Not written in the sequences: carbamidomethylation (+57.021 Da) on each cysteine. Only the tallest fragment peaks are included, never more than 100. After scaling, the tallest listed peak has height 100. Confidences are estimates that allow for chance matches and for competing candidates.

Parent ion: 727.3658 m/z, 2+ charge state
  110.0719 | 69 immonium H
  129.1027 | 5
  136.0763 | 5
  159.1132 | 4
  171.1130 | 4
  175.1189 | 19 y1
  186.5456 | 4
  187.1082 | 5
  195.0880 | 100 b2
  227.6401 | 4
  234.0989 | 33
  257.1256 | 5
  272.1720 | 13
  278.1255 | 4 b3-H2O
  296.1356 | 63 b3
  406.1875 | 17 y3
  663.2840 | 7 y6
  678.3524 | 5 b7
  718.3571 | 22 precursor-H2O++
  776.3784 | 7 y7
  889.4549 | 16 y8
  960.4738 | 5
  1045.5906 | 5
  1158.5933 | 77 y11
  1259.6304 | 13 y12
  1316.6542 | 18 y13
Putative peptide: HGTPTAILAADCAR
Estimated confidence: confident
Elemental formula: C60H100N20O20S; Theoretical neutral mass: 1452.7143 Da; Precursor mass error: +1.9 ppm; Cleavages seen: 8 of 13; Protein: GCN5-related N-acetyltransferase (Pden_1981, A1B3H9); Taxon: Paracoccus denitrificans; Measured neutral mass: 1452.717 Da; Order not shown by the fragments: P4-A6, A9-D11, C12-A13

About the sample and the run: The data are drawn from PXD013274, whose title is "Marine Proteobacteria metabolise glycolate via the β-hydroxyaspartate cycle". Taxonomy: Paracoccus denitrificans PD1222. Sample details: strain: PD1222; material: cells; time: mid-exponential phase; extract: SDS lysate, tryptic peptides (SP3). The protease here was trypsin. Analysis was carried out on Q Exactive.